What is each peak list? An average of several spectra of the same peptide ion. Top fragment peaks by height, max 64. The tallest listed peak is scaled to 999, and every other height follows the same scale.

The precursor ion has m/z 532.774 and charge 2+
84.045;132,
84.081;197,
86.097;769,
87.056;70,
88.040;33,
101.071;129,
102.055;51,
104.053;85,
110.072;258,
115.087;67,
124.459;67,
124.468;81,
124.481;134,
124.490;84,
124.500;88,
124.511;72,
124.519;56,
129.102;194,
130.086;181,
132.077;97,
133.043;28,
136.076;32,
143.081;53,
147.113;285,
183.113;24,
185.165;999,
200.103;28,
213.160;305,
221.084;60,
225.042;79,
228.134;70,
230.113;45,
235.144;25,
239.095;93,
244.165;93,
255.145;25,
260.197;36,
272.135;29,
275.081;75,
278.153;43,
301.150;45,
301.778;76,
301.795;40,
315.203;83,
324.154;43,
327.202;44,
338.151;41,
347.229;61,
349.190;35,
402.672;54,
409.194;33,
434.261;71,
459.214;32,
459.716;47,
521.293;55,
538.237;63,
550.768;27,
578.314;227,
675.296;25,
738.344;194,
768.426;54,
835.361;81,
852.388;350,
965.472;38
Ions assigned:
m/z 185.165: a2
m/z 86.097: imm(L/I)
m/z 852.388: y8
m/z 213.160: b2
m/z 147.113: y1
m/z 578.314: y6
m/z 84.081: imm(K-NH3)
m/z 129.102: y1-H2O
m/z 738.344: y7
m/z 130.086: y1-NH3
m/z 835.361: y8-NH3
m/z 275.081: int(NC[+57.0215])
m/z 434.261: y4
m/z 87.056: imm(N)
m/z 228.134: int(LN)
m/z 347.229: y3
m/z 521.293: y5
m/z 327.202: b3
m/z 965.472: y9
m/z 260.197: y2
m/z 133.043: imm(C(cam))
Possible peptides: {"VLNC[+57.0215]GSSSLK": 0.80, "VINC[+57.0215]GSSSIK": 0.15}
These differ only by I and L, which have the same mass.

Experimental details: Sample source (organism): Escherichia coli. Peptide fragmentation: HCD.